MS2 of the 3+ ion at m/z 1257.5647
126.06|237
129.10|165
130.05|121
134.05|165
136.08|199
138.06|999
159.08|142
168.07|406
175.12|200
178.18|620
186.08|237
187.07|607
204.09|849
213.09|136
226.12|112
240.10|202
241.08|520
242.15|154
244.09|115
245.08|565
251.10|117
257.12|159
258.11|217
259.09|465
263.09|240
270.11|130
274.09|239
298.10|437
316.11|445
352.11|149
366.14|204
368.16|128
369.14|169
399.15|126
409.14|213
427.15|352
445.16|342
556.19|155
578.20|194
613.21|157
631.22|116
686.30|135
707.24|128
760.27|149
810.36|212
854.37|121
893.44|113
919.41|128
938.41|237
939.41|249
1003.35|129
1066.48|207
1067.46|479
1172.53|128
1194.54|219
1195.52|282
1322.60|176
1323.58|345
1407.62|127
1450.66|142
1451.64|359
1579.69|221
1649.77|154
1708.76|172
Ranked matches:
1) AAC(+57.02)EQLHQQ(+0.98)QQQQQEETTAATLLLQGEEEGEED 30%
2) AAC(+57.02)EQLHQQQQ(+0.98)QQQEETTAATLLLQGEEEGEED 20%
3) AAC(+57.02)EQLHQQQ(+0.98)QQQQEETTAATLLLQGEEEGEED 15%
4) AAC(+57.02)EQLHQ(+0.98)QQQQQQEETTAATLLLQGEEEGEED 10%
Neutral mass: 3769.672 Da
Peak assignments for the first candidate: {"y1": 134.05, "y2-18": 245.08, "y2": 263.09, "int GEE-18": 298.10, "int GEE": 316.11, "int GEEE": 445.16, "y5": 578.20, "y6": 707.24, "b7": 810.36, "b14^2+": 854.37, "b8": 938.41, "b8 M+1": 939.41, "y9-18": 1003.35, "b9": 1067.46, "b10": 1195.52, "b11": 1323.58, "b12": 1451.64, "b13": 1579.69}

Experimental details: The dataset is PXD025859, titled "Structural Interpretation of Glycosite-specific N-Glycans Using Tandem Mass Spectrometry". Conditions of this sample: organism: Mus musculus; material: brain; treatment: hexosaminidase. The proteins underwent trypsin digestion. Data were collected with HCD fragmentation on Orbitrap Fusion Lumos.